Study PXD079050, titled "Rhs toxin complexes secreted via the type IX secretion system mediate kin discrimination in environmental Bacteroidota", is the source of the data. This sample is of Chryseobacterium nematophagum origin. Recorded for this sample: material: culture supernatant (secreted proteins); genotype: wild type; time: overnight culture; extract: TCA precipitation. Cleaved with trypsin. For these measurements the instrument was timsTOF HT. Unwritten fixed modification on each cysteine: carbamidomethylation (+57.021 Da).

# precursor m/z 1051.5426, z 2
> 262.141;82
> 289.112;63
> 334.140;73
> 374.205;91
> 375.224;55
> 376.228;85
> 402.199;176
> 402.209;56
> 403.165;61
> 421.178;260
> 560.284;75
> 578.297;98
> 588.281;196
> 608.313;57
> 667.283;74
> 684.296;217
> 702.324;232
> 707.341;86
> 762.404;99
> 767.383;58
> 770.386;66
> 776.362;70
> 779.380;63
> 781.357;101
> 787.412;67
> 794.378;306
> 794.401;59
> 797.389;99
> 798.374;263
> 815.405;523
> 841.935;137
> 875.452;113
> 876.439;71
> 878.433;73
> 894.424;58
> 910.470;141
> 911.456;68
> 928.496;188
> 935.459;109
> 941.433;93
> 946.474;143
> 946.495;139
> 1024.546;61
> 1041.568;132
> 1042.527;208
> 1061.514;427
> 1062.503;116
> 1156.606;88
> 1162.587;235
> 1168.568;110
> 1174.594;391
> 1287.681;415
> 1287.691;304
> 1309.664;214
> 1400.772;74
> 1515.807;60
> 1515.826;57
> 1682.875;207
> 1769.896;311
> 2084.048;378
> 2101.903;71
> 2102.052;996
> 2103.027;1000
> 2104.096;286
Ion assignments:
- y2 +DK, 262.141
- y3 +L, 375.224
- y8, 875.452
- y9 +A, 946.474
- y10 +D, 1061.514
- y11 +L, 1174.594
- y12 +L, 1287.681
- y13 +I, 1400.772
- b3 +SSN, 289.112
- b4 +L, 402.199
- b5 +W, 588.281
- b6 +N, 702.324
- b7 +I, 815.405
- b8 +L, 928.496
- b9 +L, 1041.568
- b10 +D, 1156.606
- y15-H2O, 1682.875
- y15-H2O^2, 841.935
- b7-H2O, 797.389
- b7-NH3, 798.374
- b8-H2O, 910.470
- b8-NH3, 911.456
- b9-NH3, 1024.546
- a4, 374.205
- a5, 560.284
- a7, 787.412
- precursor-H2O^2, 1042.527
Top candidate: SSNLWNILLDANDGTILDK
Certainty: toss-up
Could also be: SSNLWNILLDANDGTIIDK [toss-up]
Leucine and isoleucine cannot be told apart here.
Further peaks fit a co-eluting peptide: SM(ox)VSPYIFGGIGGLMFDAPK, 2+, precursor 1052.02. Ions: b4 421.178, b7 794.378, b11 1168.568, y13 1309.664, y17 1769.896